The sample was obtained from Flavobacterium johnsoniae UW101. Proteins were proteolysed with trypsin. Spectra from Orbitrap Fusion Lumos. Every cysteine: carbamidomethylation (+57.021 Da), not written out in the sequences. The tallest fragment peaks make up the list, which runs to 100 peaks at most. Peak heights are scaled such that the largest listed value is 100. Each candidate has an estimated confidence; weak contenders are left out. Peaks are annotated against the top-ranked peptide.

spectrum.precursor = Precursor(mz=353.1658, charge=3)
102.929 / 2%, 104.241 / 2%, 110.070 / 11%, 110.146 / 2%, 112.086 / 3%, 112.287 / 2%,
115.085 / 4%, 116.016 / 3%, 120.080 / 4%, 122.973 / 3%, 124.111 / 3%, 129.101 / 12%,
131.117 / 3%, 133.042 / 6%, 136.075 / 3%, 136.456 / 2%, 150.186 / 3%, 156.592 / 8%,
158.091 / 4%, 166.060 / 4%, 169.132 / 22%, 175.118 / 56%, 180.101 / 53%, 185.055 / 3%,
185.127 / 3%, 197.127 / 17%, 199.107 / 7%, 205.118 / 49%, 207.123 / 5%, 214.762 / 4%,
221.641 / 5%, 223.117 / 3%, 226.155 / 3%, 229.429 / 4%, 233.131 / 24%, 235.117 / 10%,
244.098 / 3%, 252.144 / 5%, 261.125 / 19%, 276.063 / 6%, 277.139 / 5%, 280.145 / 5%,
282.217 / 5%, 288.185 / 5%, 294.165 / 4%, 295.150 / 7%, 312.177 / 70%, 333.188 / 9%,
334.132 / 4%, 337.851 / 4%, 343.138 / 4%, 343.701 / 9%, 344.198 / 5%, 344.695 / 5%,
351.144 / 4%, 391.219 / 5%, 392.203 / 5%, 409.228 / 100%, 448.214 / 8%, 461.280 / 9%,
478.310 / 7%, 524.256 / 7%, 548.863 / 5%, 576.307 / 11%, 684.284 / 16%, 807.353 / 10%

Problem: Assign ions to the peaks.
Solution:
* 110.07 = Imm-H
* 112.09 = Imm-R-NH3
* 133.04 = Imm-C(cam)
* 156.59 = y2++
* 158.09 = y1-NH3
* 175.12 = y1
* 197.13 = b2-CH4SO
* 205.12 = y3++
* 207.12 = PH-CO internal
* 233.13 = a2
* 235.12 = PH internal
* 261.13 = b2
* 276.06 = CD internal
* 294.17 = y2-H2O
* 295.15 = y2-NH3
* 312.18 = y2
* 334.13 = y5-NH3++
* 391.22 = y3-H2O
* 392.20 = y3-NH3
* 409.23 = y3
* 524.26 = y4
* 684.28 = y5

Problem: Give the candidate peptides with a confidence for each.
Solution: IM[Oxidation]LCDPHR
Est. probability: 99%

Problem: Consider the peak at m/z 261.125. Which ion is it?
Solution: For m/z 261.125, the assignment is b2: the first 2 residues (IM), charge 1+.

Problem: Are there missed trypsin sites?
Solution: Missed cleavages: none.